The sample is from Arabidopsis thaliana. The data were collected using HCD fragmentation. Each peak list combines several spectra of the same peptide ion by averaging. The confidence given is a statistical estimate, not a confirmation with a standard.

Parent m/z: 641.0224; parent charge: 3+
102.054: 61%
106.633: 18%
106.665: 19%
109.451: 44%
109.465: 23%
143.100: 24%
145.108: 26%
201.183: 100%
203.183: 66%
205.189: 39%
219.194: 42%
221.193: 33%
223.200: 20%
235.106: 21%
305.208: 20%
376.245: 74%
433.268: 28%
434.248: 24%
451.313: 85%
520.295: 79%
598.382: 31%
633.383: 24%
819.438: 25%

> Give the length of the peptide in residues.
The peptide has 12 residues.

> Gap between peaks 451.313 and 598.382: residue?
The match is phenylalanine (F): gap 147.069, residue mass 147.068.

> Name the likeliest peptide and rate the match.
(+304.21)-AGSLEGLEFDFK(+304.21), confident, 99%

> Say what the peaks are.
y(1) = 451.313, b(3) = 520.295, b(1) = 376.245, immonium E = 102.054, y(2) = 598.382, b(2) = 433.268, b(6) = 819.438, b(4) = 633.383, cleaved tag = 305.208

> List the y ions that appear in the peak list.
y1 and y2.